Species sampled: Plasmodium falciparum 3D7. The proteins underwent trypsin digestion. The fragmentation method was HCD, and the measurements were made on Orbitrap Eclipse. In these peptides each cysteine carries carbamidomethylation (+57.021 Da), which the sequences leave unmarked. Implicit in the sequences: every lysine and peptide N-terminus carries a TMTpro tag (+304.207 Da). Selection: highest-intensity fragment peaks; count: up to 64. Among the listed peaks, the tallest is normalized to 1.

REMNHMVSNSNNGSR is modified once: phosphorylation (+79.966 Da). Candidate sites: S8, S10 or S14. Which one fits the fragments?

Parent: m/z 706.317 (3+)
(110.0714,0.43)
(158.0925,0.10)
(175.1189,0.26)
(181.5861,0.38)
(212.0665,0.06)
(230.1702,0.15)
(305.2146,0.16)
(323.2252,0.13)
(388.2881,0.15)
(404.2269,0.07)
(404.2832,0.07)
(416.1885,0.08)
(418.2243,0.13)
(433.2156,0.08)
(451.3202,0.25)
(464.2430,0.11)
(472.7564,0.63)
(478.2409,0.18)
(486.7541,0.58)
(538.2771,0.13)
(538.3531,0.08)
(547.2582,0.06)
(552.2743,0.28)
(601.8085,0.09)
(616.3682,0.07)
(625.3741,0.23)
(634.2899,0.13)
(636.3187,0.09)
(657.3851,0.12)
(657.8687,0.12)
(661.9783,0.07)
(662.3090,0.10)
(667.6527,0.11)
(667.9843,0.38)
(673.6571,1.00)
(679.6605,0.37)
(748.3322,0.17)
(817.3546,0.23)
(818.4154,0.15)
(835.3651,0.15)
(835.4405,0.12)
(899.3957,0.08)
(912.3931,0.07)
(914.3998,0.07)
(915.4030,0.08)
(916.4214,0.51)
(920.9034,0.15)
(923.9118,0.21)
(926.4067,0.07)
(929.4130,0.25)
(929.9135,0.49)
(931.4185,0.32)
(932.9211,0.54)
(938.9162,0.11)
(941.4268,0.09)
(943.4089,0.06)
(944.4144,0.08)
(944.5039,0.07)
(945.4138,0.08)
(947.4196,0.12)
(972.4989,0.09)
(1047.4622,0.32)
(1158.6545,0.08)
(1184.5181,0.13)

Site assignment: S8 (REMNHMVS(+79.97)NSNNGSR). The assignment to S8 agrees with y6+ at 634.2899 and y7+ at 748.3322, while the assignment to S10 does not. Checked against y4+ at 433.2156, y6+ at 634.2899 and y7+ at 748.3322: S8 fits, no fit for S14.

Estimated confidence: 99%
Peak labels: [(673.6571, "p-H3PO4+++"), (486.7541, "b5++"), (916.4214, "y9-H3PO4+"), (110.0714, "imm H"), (1047.4622, "y10-H3PO4+"), (552.2743, "b6++"), (175.1189, "y1+"), (817.3546, "y8-H3PO4+"), (478.2409, "b5-NH3++"), (748.3322, "y7+"), (305.2146, "cleaved tag"), (818.4154, "b4-NH3+"), (418.2243, "b4++"), (634.2899, "y6+"), (1184.5181, "y11-H3PO4+"), (835.4405, "b4+"), (158.0925, "y1-NH3+"), (601.8085, "b7++"), (636.3187, "b8-H3PO4++"), (972.4989, "b5+"), (433.2156, "y4+"), (416.1885, "y4-NH3+"), (944.5039, "a5+"), (547.2582, "y5+")]